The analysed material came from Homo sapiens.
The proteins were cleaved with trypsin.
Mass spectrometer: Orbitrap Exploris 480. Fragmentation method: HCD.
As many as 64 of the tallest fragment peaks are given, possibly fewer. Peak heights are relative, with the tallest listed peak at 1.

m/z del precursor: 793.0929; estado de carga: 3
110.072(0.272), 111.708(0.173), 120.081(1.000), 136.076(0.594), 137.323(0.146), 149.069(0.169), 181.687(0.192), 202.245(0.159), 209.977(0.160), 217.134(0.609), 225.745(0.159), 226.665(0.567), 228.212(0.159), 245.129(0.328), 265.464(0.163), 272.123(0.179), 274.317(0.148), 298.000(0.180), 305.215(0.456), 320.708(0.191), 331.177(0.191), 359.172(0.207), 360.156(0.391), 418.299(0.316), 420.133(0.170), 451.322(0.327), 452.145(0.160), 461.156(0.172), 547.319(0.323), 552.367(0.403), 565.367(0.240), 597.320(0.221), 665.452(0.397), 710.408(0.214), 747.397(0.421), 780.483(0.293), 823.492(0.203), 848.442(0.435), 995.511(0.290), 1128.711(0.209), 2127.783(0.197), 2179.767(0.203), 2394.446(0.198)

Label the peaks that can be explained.
y1 +K[+304.2071] (451.322), y2 +T (552.367), y3 +L (665.452), y4 +D (780.483), b2 +[+304.2071]-NQ (547.319), b4 +AE (747.397), b5 +T (848.442), b6 +F (995.511), internal PFN (359.172), internal PFD (360.156), immonium F (120.081), tag ion (305.215)

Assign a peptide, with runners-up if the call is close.
- [+304.2071]-NQAETFPFNPFDLTK[+304.2071]: 99%

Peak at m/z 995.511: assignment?
The signal at m/z 995.511 corresponds to b6, namely the first 6 residues (NQAETF), charge 1+.

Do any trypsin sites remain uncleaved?
Count: 0.

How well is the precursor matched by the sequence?
-1.8 ppm, based on a calculated m/z of 793.0943.